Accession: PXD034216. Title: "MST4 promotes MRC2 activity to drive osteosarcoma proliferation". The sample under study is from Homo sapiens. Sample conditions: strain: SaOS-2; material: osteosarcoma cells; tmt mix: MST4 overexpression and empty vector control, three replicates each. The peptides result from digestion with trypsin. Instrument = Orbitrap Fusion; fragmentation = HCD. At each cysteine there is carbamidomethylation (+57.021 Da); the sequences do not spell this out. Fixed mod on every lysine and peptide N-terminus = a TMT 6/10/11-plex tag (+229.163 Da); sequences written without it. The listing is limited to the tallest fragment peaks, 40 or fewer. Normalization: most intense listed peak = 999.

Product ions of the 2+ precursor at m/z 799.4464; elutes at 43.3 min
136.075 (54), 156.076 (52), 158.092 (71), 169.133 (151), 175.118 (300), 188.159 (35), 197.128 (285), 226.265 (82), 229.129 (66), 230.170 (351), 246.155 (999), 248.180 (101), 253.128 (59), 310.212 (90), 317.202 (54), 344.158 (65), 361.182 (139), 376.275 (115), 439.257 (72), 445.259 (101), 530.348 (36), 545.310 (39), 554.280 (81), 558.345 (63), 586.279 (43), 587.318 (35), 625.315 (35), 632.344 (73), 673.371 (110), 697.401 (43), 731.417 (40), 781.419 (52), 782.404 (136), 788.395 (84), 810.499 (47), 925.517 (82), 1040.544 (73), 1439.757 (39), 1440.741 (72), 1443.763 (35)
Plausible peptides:
1. SQLN(+0.98)DISSFK: 0.99
PTMs: deamidation on N4; Elemental formula: C65[13C]8H118N14[15N]2O23; Monoisotopic mass: 1596.8765 Da; Mass error: +1.1 ppm; Explained intensity: 27%; Bonds covered: 7 of 9; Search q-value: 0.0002; Protein match: DCN1-like protein 5 (DCUN1D5, Q9BTE7); Protein positions: 130-139; Taxon: Homo sapiens; Stretches of unproven order: S7-F9
Annotation:
230.17 → cleaved tag
376.28 → y1
673.37 → b4
445.26 → b2
788.40 → b5
925.52 → y6
632.34 → y9-H2O^2+
1040.54 → y7
558.35 → b3
317.20 → b1
697.40 → y4
530.35 → a3